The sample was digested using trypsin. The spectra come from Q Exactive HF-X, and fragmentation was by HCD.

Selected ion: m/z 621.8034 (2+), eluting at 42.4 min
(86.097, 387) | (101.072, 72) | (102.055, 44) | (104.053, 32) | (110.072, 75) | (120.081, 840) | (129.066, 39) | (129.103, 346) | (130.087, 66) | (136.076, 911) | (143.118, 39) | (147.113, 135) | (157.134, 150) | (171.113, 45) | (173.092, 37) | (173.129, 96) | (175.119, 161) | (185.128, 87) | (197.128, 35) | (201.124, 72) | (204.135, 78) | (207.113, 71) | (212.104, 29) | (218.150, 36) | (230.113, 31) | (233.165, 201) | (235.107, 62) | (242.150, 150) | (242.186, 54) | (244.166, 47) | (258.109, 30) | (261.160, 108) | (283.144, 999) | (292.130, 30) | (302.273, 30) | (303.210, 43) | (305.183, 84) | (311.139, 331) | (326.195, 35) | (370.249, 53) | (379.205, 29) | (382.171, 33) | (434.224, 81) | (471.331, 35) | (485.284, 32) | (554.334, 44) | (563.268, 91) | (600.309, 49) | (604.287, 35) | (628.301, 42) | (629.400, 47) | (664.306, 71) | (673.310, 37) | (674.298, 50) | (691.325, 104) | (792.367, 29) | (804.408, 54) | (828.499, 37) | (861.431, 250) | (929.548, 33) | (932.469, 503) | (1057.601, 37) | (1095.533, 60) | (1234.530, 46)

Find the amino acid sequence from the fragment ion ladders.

Since the precursor at m/z 621.8034 has charge 2+, its neutral mass is 1241.592 Da.

Starting from water plus a proton (19.018), the y series reads from the C-terminus:
y1 147.113: +128.095 = K
y2 218.150: +71.037 = A
y3 305.183: +87.033 = S
y4 434.224: +129.041 = E
y5 563.268: +129.044 = E
y6 691.325: +128.057 = Q
y7 804.408: +113.083 = L/I
y8 861.431: +57.023 = G
y9 932.469: +71.038 = A
y10 1095.533: +163.064 = Y
End of the y ladder to MH+: 147.07 = F

Peptide: FYAGLQEESAK | calculated mass: 1241.593 Da. These steps cannot tell L from I.

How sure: confident
What each peak is:
86.10: imm L/I
101.07: imm Q
102.06: imm E
120.08: imm F
129.07: int. AG
129.10: y1-H2O
130.09: y1-NH3
136.08: imm Y
143.12: int. GL-CO
147.11: y1
171.11: int. GL
201.12: y2-NH3
207.11: int. YA-CO
218.15: y2
230.11: int. QE-CO
235.11: int. YA
258.11: int. QE
283.14: a2
292.13: int. YAG
305.18: y3
311.14: b2
434.22: y4
563.27: y5
673.31: y6-H2O
674.30: y6-NH3
691.33: y6
804.41: y7
861.43: y8
932.47: y9
1095.53: y10
Another precursor seems to contribute: ALGATAQGAVVVGK, charge 2, m/z 621.36; its peaks: b2 185.13, y2 204.14, b3 242.15, y7 629.40, y9 828.50, y10 929.55, y12 1057.60